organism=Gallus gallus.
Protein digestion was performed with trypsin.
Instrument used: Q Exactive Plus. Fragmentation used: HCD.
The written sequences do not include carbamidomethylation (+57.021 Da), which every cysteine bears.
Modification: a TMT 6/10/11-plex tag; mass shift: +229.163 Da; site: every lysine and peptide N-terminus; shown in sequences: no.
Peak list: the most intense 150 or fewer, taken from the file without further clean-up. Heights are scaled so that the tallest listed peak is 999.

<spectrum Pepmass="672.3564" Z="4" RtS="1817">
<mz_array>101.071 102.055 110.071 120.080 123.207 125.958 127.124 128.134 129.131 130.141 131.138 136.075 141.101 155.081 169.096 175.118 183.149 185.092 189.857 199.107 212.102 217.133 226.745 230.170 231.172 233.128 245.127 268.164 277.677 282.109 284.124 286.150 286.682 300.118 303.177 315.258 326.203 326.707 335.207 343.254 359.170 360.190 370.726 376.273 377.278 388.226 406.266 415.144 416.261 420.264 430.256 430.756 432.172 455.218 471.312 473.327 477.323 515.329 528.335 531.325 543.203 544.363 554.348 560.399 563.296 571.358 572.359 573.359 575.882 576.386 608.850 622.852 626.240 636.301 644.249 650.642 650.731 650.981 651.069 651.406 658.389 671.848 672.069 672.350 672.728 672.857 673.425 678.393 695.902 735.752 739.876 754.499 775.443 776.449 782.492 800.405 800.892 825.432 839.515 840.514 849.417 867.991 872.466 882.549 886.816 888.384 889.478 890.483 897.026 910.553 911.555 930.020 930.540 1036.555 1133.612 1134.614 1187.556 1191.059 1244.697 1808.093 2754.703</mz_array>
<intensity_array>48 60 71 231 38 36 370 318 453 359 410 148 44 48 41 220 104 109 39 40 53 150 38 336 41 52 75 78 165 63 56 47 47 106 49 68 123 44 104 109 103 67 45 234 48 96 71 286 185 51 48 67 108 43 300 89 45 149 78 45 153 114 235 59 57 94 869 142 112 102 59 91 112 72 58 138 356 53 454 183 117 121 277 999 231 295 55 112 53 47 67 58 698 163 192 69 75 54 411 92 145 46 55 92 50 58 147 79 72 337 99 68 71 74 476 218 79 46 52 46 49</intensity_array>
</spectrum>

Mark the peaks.
mz,ion
175.118,y1 +R
303.177,y2 +Q
416.261,y3 +L
515.329,y4 +V
678.393,y5 +Y
775.443,y6 +P
388.226,y6++
889.478,y7 +N
1036.555,y8 +F
1133.612,y9 +P
343.254,b1 +L
471.312,b2 +Q
572.359,b3 +T
782.492,b5 +PI
839.515,b6 +G
910.553,b7 +A
286.150,y2-NH3
872.466,y7-NH3
554.348,b3-H2O
315.258,a1
544.363,a3
754.499,a5
672.350,parent++++
141.101,internal AP-CO
169.096,internal AP
185.092,internal PS
199.107,internal TP
212.102,internal NP
217.133,internal PF-CO
245.127,internal PF
268.164,internal PIG
282.109,internal PSD-H2O
300.118,internal PSD
359.170,internal PFN
360.190,internal PYV
415.144,internal PSDD
543.203,internal PSDDQ
644.249,internal PSDDQT
101.071,immonium Q
120.080,immonium F
136.075,immonium Y
230.170,whole tag
127.124,tag reporter
128.134,tag reporter
129.131,tag reporter
130.141,tag reporter
131.138,tag reporter
231.172,whole tag iso1
573.359,b3 iso1
776.449,y6 iso1
840.514,b6 iso1
890.483,y7 iso1
911.555,b7 iso1
1134.614,y9 iso1

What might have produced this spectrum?
LQTPIGAPSDDQTPFNPYVLQR
Confidence in the match: high, 99%

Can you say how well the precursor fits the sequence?
The calculated value is m/z 672.3564, and the resulting error is 0.0 ppm.